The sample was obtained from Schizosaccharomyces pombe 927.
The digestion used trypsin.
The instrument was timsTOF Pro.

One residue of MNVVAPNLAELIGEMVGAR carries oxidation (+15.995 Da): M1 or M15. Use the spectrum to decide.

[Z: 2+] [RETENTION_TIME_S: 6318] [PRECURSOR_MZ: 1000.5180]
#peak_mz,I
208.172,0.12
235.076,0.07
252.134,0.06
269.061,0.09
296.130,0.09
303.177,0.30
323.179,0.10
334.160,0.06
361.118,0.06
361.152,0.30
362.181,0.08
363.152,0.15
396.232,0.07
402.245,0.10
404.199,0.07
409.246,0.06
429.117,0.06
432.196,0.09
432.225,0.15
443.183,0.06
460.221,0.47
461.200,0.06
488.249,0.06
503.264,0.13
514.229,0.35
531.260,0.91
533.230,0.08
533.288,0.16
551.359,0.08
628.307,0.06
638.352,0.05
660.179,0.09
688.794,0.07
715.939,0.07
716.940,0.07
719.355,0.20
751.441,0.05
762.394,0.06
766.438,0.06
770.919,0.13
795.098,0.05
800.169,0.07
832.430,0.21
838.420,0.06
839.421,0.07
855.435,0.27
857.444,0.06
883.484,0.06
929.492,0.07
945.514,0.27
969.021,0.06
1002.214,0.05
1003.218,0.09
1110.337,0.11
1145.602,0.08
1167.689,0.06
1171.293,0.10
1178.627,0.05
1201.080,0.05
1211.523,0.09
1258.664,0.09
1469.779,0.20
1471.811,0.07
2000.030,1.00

M1 carries the modification: M[+15.9949]NVVAPNLAELIGEMVGAR. It is M1, and not M15, that fits b3+ at 361.152, b4+ at 460.221 and b5+ at 531.260.

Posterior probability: 99%
Fragment annotation: y3+ at 303.177, y4+ at 402.245, y5+ at 533.288, y7+ at 719.355, y8+ at 832.430, y9+ at 945.514, y11+ at 1145.602, y12+ at 1258.664, y14+ at 1469.779, y15++ at 770.919, b3+ at 361.152, b4+ at 460.221, b5+ at 531.260, b6+ at 628.307, b8+ at 855.435, y15-NH3++ at 762.394, b5-NH3+ at 514.229, b8-NH3+ at 838.420, a4+ at 432.225, a5+ at 503.264, p+ at 2000.030, int PNLAEL at 638.352